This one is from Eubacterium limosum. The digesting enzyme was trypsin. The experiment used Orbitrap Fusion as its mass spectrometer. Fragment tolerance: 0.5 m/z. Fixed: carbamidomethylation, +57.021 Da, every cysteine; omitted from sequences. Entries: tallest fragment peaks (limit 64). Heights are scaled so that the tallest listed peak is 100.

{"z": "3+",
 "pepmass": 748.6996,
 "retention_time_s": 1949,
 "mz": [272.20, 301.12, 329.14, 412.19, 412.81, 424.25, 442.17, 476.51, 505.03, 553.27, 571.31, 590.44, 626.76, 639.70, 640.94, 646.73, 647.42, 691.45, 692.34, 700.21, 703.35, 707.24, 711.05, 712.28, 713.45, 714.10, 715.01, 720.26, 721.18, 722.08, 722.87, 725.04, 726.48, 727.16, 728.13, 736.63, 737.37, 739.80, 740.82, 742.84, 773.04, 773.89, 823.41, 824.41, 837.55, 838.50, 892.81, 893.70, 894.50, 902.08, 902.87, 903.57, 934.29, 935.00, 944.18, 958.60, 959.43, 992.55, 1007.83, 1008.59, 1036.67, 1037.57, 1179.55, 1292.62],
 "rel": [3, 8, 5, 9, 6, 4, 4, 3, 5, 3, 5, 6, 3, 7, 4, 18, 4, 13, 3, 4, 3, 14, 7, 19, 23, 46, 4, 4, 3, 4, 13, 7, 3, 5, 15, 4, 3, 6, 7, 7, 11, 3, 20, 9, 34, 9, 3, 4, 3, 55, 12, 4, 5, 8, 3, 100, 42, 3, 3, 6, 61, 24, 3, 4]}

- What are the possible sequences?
  ATGVLEEYEEDGKPYFQLR (99%)

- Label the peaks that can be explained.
  y15^2+ (958.60) | y17^2+ (1036.67) | y14^2+ (902.08) | y13^2+ (837.55) | y6 (823.41) | y11^2+ or y17^3+ (691.45) | y12^2+ (773.04) | y6^2+ (412.19) | y6 M+1 (824.41) | a4 (301.12) | y8 (1008.59) | b6 (571.31) | b4 (329.14) | b5-18 (424.25) | b12^2+ (647.42) | b5 (442.17) | b7 (700.21) | y5 (726.48) | b9 (992.55) | y10^2+ (626.76)

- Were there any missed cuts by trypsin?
  Missed cleavages: none.